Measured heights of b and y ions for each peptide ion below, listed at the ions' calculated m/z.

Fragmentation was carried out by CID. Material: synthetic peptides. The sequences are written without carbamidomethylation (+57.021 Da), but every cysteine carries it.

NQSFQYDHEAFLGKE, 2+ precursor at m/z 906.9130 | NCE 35
- 276.155 (6) "y2"
- 330.141 (4) "b3"
- 333.177 (27) "y3"
- 446.261 (30) "y4"
- 477.209 (2) "b4"
- 575.233 (1) "b9++"
- 593.329 (31) "y5"
- 605.268 (6) "b5"
- 610.752 (3) "b10++"
- 664.366 (28) "y6"
- 668.812 (2) "y11++"
- 684.286 (5) "b11++"
- 740.828 (5) "b12++"
- 742.346 (8) "y12++"
- 768.331 (10) "b6"
- 769.339 (9) "b13++"
- 785.862 (43) "y13++"
- 793.409 (20) "y7"
- 833.386 (8) "b14++"
- 849.892 (10) "y14++"
- 883.358 (11) "b7"
- 930.468 (45) "y8"
- 1020.417 (19) "b8"
- 1045.495 (37) "y9"
- 1149.460 (35) "b9"
- 1208.558 (53) "y10"
- 1220.497 (54) "b10"
- 1336.617 (29) "y11"
- 1367.565 (70) "b11"
- 1480.649 (100) "b12"
- 1483.685 (25) "y12"
- 1537.671 (33) "b13"
- 1570.717 (35) "y13"

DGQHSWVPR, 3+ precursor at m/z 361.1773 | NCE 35
- 136.589 (4) "y2++"
- 173.056 (6) "b2"
- 175.119 (6) "y1"
- 186.124 (2) "y3++"
- 263.106 (1) "b5++"
- 272.172 (100) "y2"
- 301.114 (1) "b3"
- 322.679 (13) "y5++"
- 371.240 (20) "y3"
- 405.680 (21) "b7++"
- 438.173 (3) "b4"
- 455.238 (18) "y7++"
- 483.749 (6) "y8++"
- 557.319 (1) "y4"
- 711.284 (4) "b6"

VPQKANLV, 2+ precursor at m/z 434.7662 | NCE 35
- 197.128 (3) "b2"
- 231.170 (1) "y2"
- 336.706 (2) "y6++"
- 376.227 (10) "b7++"
- 385.232 (100) "y7++"
- 416.250 (2) "y4"
- 544.345 (2) "y5"
- 638.362 (2) "b6"
- 672.404 (8) "y6"
- 751.446 (4) "b7"
- 769.457 (4) "y7"

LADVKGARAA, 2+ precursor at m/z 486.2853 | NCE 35
- 161.092 (5) "y2"
- 185.128 (9) "b2"
- 287.177 (8) "y6++"
- 300.155 (49) "b3"
- 317.193 (6) "y3"
- 328.192 (3) "b7++"
- 336.711 (29) "y7++"
- 388.230 (6) "y4"
- 394.225 (43) "y8++"
- 399.224 (18) "b4"
- 406.243 (24) "b8++"
- 429.743 (23) "y9++"
- 441.761 (42) "b9++"
- 445.252 (100) "y5"
- 573.347 (62) "y6"
- 584.340 (3) "b6"
- 655.377 (2) "b7"
- 672.415 (22) "y7"
- 787.442 (11) "y8"
- 811.478 (16) "b8"
- 858.479 (2) "y9"
- 882.516 (2) "b9"

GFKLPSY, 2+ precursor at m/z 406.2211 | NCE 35
- 182.081 (40) "y1"
- 205.097 (29) "b2"
- 269.113 (7) "y2"
- 315.684 (3) "b6++"
- 333.192 (6) "b3"
- 366.166 (24) "y3"
- 377.710 (6) "y6++"
- 446.276 (22) "b4"
- 479.250 (18) "y4"
- 543.329 (7) "b5"
- 607.345 (100) "y5"
- 630.361 (47) "b6"